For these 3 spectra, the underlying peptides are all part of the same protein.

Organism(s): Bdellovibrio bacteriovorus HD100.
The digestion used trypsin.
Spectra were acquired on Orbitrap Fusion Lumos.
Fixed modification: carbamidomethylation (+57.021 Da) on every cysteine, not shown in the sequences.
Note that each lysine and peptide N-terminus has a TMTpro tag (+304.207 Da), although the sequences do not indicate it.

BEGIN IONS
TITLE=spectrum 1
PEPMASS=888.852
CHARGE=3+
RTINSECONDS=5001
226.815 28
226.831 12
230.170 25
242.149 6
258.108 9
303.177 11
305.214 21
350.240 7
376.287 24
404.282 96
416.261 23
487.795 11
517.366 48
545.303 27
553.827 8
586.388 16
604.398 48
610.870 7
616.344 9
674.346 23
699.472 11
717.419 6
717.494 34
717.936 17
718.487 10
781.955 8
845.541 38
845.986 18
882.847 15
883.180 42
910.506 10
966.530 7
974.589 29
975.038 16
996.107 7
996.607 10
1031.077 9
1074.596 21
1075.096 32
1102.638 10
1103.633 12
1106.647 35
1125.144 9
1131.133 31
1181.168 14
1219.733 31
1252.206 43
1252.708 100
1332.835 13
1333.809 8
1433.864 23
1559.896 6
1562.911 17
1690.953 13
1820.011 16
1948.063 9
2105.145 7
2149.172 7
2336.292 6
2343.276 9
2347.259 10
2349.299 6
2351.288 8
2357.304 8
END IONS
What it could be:
1. VLSLQEQETLIKEEIQR | 99%
What each peak is: 242.149 -> internal-LQ, 258.108 -> internal-QE, 303.177 -> y(2)+, 305.214 -> cleaved tag, 376.287 -> a(1)+, 404.282 -> b(1)+, 416.261 -> y(3)+, 517.366 -> b(2)+, 545.303 -> y(4)+, 553.827 -> y(6)++, 586.388 -> b(3)-H2O+, 604.398 -> b(3)+, 674.346 -> y(5)+, 699.472 -> b(4)-H2O+, 781.955 -> y(10)++, 845.541 -> b(5)+, 845.986 -> y(11)++, 882.847 -> parent-H2O+++, 883.180 -> parent-NH3+++, 910.506 -> y(12)++, 974.589 -> b(6)+, 996.107 -> b(12)++, 996.607 -> b(12)++ isotope, 1031.077 -> y(14)++, 1074.596 -> y(15)++, 1075.096 -> y(15)++ isotope, 1102.638 -> b(7)+, 1103.633 -> b(7)+ isotope, 1106.647 -> y(6)+, 1125.144 -> b(14)++, 1131.133 -> y(16)++, 1219.733 -> y(7)+, 1433.864 -> y(9)+, 1562.911 -> y(10)+, 1690.953 -> y(11)+, 1820.011 -> y(12)+, 1948.063 -> y(13)+

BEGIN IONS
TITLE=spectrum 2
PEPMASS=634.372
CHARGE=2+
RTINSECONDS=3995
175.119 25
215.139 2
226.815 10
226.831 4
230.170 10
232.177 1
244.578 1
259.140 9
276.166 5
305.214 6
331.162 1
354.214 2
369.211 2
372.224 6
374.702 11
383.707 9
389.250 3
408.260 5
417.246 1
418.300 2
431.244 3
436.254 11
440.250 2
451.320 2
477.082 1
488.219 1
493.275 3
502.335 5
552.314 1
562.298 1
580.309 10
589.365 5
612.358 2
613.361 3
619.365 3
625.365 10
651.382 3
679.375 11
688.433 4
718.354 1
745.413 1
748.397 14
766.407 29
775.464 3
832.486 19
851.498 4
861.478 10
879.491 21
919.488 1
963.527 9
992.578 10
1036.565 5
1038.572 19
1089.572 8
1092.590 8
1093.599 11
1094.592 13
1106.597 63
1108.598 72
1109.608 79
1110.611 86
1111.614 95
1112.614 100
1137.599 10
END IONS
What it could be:
1. MGSVSLLTR | 99%
What each peak is: 175.119 -> y(1)+, 259.140 -> y(2)-NH3+, 276.166 -> y(2)+, 305.214 -> cleaved tag, 331.162 -> internal-GSVS, 372.224 -> y(3)-NH3+, 389.250 -> y(3)+, 408.260 -> a(1)+, 436.254 -> b(1)+, 493.275 -> b(2)+, 502.335 -> y(4)+, 552.314 -> a(3)+, 562.298 -> b(3)-H2O+, 580.309 -> b(3)+, 589.365 -> y(5)+, 625.365 -> parent-H2O++, 651.382 -> a(4)+, 679.375 -> b(4)+, 688.433 -> y(6)+, 748.397 -> b(5)-H2O+, 766.407 -> b(5)+, 775.464 -> y(7)+, 832.486 -> y(8)+, 851.498 -> a(6)+, 861.478 -> b(6)-H2O+, 879.491 -> b(6)+, 992.578 -> b(7)+

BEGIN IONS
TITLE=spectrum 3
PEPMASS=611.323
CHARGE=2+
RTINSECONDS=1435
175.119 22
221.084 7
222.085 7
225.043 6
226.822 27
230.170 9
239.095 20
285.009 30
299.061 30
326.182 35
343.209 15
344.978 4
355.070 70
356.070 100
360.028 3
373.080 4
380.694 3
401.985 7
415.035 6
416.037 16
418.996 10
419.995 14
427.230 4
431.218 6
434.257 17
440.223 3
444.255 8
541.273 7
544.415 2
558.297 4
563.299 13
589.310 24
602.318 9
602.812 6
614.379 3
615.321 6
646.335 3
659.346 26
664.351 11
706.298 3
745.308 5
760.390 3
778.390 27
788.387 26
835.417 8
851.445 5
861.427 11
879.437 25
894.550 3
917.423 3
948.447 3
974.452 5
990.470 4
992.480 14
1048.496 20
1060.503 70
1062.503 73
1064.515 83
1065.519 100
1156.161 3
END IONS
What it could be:
1. EETNTPAR | 99%
What each peak is: 175.119 -> y(1)+, 326.182 -> y(3)-NH3+, 343.209 -> y(3)+, 427.230 -> y(4)-NH3+, 434.257 -> b(1)+, 444.255 -> y(4)+, 541.273 -> y(5)-NH3+, 558.297 -> y(5)+, 563.299 -> b(2)+, 602.318 -> parent-H2O++, 602.812 -> parent-NH3++, 646.335 -> b(3)-H2O+, 659.346 -> y(6)+, 664.351 -> b(3)+, 778.390 -> b(4)+, 788.387 -> y(7)+, 851.445 -> a(5)+, 861.427 -> b(5)-H2O+, 879.437 -> b(5)+

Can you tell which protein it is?
RNA polymerase sigma factor SigA (rpoD, Q6MR57).

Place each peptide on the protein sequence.
VLSLQEQETLIKEEIQR (16-32), MGSVSLLTR (127-135), EETNTPAR (227-234).

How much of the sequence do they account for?
Coverage = 34/609 residues = 6%.